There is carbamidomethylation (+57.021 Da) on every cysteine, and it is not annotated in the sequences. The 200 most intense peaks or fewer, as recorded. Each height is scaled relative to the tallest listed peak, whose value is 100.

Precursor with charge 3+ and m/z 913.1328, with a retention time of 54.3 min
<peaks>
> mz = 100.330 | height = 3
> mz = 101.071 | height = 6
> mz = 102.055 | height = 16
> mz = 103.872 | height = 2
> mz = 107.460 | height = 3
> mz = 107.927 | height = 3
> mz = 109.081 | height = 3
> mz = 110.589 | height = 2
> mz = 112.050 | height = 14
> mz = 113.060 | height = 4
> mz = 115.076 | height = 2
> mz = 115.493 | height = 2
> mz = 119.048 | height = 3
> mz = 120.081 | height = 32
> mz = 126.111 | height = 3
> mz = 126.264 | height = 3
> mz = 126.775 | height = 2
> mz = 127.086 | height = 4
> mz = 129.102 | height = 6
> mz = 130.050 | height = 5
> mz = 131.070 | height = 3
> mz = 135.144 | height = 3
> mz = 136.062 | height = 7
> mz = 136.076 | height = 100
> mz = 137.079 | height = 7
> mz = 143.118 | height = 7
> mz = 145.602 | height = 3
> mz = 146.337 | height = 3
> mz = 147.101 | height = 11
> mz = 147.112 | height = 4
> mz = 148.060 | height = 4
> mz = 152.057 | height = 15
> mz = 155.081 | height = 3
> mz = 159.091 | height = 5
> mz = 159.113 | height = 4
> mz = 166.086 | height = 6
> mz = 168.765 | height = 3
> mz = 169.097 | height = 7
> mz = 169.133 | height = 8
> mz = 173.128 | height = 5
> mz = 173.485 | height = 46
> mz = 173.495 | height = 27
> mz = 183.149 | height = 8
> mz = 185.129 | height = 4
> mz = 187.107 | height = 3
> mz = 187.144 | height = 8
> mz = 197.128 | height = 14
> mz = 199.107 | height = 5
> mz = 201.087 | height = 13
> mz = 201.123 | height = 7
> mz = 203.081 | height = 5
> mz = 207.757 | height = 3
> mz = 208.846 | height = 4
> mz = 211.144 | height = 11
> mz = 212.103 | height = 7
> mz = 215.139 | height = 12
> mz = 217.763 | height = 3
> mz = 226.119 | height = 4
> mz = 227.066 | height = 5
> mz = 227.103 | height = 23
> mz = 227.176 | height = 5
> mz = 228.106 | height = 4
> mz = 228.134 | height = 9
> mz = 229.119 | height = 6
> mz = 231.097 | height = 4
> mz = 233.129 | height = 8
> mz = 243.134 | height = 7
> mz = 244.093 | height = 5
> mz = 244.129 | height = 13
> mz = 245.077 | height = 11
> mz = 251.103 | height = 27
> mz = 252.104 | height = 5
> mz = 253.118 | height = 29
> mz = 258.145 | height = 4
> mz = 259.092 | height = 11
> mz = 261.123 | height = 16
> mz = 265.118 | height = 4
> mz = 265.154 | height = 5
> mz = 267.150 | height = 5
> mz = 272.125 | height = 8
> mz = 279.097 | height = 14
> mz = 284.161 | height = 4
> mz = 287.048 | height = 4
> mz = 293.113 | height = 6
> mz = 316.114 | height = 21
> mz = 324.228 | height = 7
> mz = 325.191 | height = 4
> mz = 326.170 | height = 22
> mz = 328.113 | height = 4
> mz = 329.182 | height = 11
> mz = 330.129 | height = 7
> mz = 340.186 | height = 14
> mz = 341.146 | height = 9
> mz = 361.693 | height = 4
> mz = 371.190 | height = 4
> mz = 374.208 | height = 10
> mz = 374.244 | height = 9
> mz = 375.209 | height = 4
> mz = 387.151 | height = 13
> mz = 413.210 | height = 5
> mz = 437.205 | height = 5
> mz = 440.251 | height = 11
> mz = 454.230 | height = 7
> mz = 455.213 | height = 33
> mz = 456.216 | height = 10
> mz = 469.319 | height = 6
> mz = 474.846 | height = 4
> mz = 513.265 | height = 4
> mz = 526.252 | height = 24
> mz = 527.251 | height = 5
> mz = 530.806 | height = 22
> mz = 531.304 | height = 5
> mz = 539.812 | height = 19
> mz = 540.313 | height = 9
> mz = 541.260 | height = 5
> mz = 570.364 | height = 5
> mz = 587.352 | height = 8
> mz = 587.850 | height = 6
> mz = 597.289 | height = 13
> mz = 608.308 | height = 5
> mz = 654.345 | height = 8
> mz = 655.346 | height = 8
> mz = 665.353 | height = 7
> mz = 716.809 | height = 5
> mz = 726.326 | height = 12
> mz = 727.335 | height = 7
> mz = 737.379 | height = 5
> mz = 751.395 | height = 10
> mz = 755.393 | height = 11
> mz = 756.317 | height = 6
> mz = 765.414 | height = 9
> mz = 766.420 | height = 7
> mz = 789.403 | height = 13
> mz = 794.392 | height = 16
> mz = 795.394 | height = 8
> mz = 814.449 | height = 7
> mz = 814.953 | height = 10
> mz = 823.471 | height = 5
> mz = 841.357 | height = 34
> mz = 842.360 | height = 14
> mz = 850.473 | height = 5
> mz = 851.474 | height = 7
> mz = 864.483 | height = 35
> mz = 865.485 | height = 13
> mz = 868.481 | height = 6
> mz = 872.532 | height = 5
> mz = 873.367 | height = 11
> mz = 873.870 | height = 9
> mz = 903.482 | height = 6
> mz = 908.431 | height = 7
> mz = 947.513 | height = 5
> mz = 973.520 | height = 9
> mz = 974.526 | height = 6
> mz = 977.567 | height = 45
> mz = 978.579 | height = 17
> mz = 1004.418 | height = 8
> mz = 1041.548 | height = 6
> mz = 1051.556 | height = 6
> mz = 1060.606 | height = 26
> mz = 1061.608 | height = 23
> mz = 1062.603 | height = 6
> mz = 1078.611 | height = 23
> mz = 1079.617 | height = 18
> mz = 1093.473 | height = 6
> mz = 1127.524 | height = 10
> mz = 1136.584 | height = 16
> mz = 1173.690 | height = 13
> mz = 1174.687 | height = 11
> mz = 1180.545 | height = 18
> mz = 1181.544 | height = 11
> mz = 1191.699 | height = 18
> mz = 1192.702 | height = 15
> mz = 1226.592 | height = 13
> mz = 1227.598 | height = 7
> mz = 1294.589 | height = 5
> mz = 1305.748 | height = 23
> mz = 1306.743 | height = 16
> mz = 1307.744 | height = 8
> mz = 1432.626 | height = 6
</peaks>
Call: LPIPESQVITINPELPVEEAAEDYA
Reliability: 0.90
Calculated mass: 2736.3746 Da | Intensity explained: 41% | From protein: 6-phosphogluconolactonase (PGLS, O95336) | Location: 103-127
Matched peaks: y2 at 253.118; y10 at 1093.473; b2 at 211.144; b3 at 324.228; b7 at 765.414; b8 at 864.483; b9 at 977.567; b10 at 1078.611; b11 at 1191.699; b12 at 1305.748; b10-H2O at 1060.606; b11-H2O at 1173.690; a2 at 183.149; internal EAA at 272.125; internal AED at 316.114; internal PVE at 326.170; internal TIN at 329.182; internal EEA at 330.129; internal IPE at 340.186; internal NPE at 341.146; internal AAED at 387.151; internal INPE at 454.230; internal PVEE at 455.213; internal PVEEA at 526.252; internal PESQV at 541.260; internal PVEEAA at 597.289; internal PESQVI at 654.345; internal PELPVE at 665.353; imm. Q at 101.071; imm. E at 102.055; imm. Y at 136.076; imm. Y iso1 at 137.079; internal PVEE iso1 at 456.216; internal PVEEA iso1 at 527.251; b7 iso1 at 766.420; b8 iso1 at 865.485; b9 iso1 at 978.579; b10-H2O iso1 at 1061.608; b10-H2O iso2 at 1062.603; b10 iso1 at 1079.617; b11-H2O iso1 at 1174.687; b11 iso1 at 1192.702; b12 iso1 at 1306.743; b12 iso2 at 1307.744

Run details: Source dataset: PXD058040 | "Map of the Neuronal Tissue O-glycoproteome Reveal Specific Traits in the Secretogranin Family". The origin of the sample is Homo sapiens. Recorded for this sample: strain: SH-SY5Y; material: conditioned culture medium (secretome); genotype: wild type; medium: serum-free RPMI. The protein sample was treated with trypsin for digestion. Mass spectrometer: Orbitrap Fusion. Fragmentation method: HCD.